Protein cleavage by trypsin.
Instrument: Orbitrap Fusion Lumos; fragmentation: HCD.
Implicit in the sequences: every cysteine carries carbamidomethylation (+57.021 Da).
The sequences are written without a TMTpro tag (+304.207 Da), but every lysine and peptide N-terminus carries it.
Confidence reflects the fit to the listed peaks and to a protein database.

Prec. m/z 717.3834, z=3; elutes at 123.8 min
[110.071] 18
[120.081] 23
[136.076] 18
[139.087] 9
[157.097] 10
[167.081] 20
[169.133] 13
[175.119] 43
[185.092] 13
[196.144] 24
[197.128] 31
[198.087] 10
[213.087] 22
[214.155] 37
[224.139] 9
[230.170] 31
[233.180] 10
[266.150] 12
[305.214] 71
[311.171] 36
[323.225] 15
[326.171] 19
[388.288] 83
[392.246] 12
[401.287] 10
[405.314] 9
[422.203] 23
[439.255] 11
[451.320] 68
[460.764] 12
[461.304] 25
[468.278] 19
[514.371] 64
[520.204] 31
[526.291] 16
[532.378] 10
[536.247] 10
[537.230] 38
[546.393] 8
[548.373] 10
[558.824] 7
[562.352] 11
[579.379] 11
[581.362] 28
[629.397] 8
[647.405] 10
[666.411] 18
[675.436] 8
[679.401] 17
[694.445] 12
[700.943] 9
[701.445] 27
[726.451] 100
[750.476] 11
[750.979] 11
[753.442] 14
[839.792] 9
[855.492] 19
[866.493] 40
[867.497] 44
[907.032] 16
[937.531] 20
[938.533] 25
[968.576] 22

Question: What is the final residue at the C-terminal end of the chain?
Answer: Lysine [K].

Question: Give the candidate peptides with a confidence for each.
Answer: YLLGDAPVS[Phospho]PSSQK
Confidence in the match: very strong

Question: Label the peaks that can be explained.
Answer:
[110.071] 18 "unknown"
[120.081] 23 "unknown"
[136.076] 18 "Y immonium"
[139.087] 9 "unknown"
[157.097] 10 "unknown"
[167.081] 20 "unknown"
[169.133] 13 "unknown"
[175.119] 43 "unknown"
[185.092] 13 "unknown"
[196.144] 24 "unknown"
[197.128] 31 "unknown"
[198.087] 10 "unknown"
[213.087] 22 "unknown"
[214.155] 37 "unknown"
[224.139] 9 "unknown"
[230.170] 31 "unknown"
[233.180] 10 "unknown"
[266.150] 12 "unknown"
[305.214] 71 "tag ion"
[311.171] 36 "unknown"
[323.225] 15 "unknown"
[326.171] 19 "unknown"
[388.288] 83 "unknown"
[392.246] 12 "unknown"
[401.287] 10 "unknown"
[405.314] 9 "unknown"
[422.203] 23 "unknown"
[439.255] 11 "unknown"
[451.320] 68 "y1"
[460.764] 12 "unknown"
[461.304] 25 "unknown"
[468.278] 19 "b1"
[514.371] 64 "unknown"
[520.204] 31 "unknown"
[526.291] 16 "unknown"
[532.378] 10 "unknown"
[536.247] 10 "unknown"
[537.230] 38 "unknown"
[546.393] 8 "unknown"
[548.373] 10 "unknown"
[558.824] 7 "unknown"
[562.352] 11 "y2-17"
[579.379] 11 "y2"
[581.362] 28 "b2"
[629.397] 8 "unknown"
[647.405] 10 "unknown"
[666.411] 18 "y3"
[675.436] 8 "unknown"
[679.401] 17 "unknown"
[694.445] 12 "b3"
[700.943] 9 "unknown"
[701.445] 27 "unknown"
[726.451] 100 "unknown"
[750.476] 11 "unknown"
[750.979] 11 "unknown"
[753.442] 14 "y4"
[839.792] 9 "unknown"
[855.492] 19 "unknown"
[866.493] 40 "b5"
[867.497] 44 "b5 isotope"
[907.032] 16 "unknown"
[937.531] 20 "b6"
[938.533] 25 "unknown"
[968.576] 22 "unknown"